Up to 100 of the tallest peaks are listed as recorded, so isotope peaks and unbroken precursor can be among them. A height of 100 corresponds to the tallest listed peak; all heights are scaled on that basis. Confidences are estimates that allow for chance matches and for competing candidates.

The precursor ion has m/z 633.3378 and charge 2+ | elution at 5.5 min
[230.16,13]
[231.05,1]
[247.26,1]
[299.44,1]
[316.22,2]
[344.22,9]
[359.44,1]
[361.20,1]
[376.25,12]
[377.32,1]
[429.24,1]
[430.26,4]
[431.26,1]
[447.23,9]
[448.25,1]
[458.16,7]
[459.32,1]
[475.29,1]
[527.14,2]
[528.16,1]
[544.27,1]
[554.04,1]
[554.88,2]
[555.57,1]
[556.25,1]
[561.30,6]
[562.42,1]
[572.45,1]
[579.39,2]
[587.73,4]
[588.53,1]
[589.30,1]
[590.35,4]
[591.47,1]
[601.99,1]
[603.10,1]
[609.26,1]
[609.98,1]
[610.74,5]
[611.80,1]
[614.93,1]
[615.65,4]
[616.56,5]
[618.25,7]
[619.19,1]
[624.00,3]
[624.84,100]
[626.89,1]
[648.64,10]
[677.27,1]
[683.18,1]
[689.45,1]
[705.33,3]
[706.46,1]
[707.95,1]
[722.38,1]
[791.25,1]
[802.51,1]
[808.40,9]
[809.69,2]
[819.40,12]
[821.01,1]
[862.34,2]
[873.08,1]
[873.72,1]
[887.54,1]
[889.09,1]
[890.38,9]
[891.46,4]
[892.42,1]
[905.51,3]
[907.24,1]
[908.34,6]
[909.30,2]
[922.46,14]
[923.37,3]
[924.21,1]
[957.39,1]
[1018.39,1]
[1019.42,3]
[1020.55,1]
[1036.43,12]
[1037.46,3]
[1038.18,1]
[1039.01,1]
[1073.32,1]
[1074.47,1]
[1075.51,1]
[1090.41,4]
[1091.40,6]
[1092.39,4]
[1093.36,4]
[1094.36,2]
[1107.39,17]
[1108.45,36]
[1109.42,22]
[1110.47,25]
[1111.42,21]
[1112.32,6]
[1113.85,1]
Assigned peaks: 922.46: y6 | 819.40: b5 | 376.25: y1 | 447.23: y2 | 344.22: b1 | 808.40: y5 | 890.38: b6 | 618.25: b3 | 458.16: b2 | 561.30: y3 | 590.35: a3 | 891.46: b6 13C | 705.33: b4 | 905.51: y6-NH3 | 923.37: y6 13C | 862.34: a6 | 316.22: a1 | 377.32: y1 13C | 459.32: b2 13C | 448.25: y2 13C | 562.42: y3 13C | 706.46: b4 13C | 619.19: b3 13C
Putative peptide: [TMT6plex]-NNC[Carbamidomethyl]SNAK[TMT6plex]
Match confidence: almost certain, 99%
Mods: a TMT 6/10/11-plex tag on the N-terminus, carbamidomethylation on C3 and a TMT 6/10/11-plex tag on K7; Monoisotopic mass: 1264.6600 Da; Matched intensity: 25%; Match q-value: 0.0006; Neutral mass: 1264.661 Da; Residues the ladder does not order: none

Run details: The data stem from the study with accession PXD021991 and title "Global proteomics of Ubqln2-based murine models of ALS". Species listed for the study: Homo sapiens and Mus musculus. Recorded for this sample: material: hippocampus; tmt channels: Ubqln2 knockout and wild type littermates mixed; method: TMT10-plex SPS-MS3, Orbitrap Fusion; fraction: 2. The enzyme used for digestion was trypsin. Which fragmentation method? CID. Fragment masses are of low resolution, good to about 0.5 m/z.